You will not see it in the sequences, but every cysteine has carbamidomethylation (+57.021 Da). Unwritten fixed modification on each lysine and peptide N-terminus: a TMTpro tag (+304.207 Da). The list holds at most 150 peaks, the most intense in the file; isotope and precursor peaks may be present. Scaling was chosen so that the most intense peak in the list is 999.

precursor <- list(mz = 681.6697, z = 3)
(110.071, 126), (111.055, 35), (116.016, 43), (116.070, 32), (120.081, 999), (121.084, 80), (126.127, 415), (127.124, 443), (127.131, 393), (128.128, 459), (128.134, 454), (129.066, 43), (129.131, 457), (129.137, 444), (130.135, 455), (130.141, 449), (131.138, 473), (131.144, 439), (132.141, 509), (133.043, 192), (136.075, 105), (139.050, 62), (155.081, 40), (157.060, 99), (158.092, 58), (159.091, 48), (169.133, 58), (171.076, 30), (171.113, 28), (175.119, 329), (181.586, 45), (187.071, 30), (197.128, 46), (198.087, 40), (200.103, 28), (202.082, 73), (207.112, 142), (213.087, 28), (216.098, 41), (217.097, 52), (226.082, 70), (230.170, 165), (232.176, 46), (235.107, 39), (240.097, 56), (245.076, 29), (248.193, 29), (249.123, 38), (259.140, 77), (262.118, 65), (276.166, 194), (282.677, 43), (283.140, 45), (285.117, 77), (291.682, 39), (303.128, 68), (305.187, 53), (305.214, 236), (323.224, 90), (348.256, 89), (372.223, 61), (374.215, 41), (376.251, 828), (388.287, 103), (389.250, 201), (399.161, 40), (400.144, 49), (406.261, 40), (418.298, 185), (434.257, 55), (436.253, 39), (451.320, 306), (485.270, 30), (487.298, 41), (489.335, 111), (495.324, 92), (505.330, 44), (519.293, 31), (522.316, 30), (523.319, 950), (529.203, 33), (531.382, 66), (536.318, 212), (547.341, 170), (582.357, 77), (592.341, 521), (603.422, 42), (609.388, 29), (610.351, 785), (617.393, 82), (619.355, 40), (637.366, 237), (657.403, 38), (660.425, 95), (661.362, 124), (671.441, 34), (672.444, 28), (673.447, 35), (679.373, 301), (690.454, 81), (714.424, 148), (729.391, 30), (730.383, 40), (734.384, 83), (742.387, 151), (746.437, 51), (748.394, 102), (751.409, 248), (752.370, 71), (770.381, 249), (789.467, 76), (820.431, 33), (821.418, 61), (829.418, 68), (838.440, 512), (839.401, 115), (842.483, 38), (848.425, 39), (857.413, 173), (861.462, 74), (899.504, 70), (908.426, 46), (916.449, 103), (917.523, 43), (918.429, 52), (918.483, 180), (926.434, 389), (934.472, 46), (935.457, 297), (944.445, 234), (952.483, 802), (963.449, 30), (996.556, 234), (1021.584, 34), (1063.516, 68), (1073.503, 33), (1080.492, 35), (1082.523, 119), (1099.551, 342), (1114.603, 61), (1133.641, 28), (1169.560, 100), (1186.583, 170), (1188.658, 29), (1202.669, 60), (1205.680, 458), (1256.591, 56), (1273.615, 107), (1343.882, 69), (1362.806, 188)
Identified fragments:
mz,ion
120.081,imm. F
121.084,imm. F M+1
126.127,tag reporter
127.124,tag reporter
127.131,tag reporter
128.128,tag reporter
128.134,tag reporter
129.131,tag reporter
129.137,tag reporter
130.135,tag reporter
130.141,tag reporter
131.138,tag reporter
131.144,tag reporter
132.141,tag reporter
133.043,imm. C(cam)
158.092,y1-NH3
175.119,y1
198.087,internal-NT-H2O
202.082,internal-NS
207.112,internal-FS-CO
216.098,internal-NT
217.097,internal-FS-H2O
235.107,internal-FS
249.123,internal-TF
259.140,y2-NH3
262.118,internal-FN
276.166,y2
285.117,internal-SNT-H2O
303.128,internal-SNT
305.214,intact tag
348.256,a1
372.223,y3-NH3
376.251,b1
389.250,y3
495.324,a2
519.293,y4-NH3
523.319,b2
536.318,y4
582.357,a3
592.341,b3-H2O
610.351,b3
619.355,y5-H2O
637.366,y5
734.384,y6-NH3
742.387,a4
751.409,y6
752.370,b4-H2O
770.381,b4
820.431,y7-H2O
821.418,y7-NH3
829.418,a5
838.440,y7
839.401,b5-H2O
857.413,b5
916.449,a6
926.434,b6-H2O
934.472,y8-H2O
935.457,y8-NH3
944.445,b6
952.483,y8
1073.503,b7-H2O
1082.523,y9-NH3
1099.551,y9
1169.560,y10-NH3
1186.583,y10
1256.591,y11-NH3
1273.615,y11
ID: AFSCSSFNSNTFLTR [99%]
Modifications: only the fixed ones
Elemental formula: C83[13C]7H136N22[15N]2O28S
Theoretical neutral mass: 2041.9852 Da
Bonds covered: 14 of 14
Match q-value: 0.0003
From protein: Ran GTPase-activating protein 1 (Rangap1, P46061)
Location: 503-517
Organism: Mus musculus
Neutral mass: 2041.987 Da
Order not shown by the fragments: none

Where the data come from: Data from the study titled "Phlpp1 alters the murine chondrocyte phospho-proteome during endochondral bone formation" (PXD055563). Biological source: Mus musculus. Experimental condition: material: chondrocytes; extract: total protein (unenriched); fraction: 01. The enzyme used for digestion was trypsin. Instrument | Orbitrap Fusion Lumos.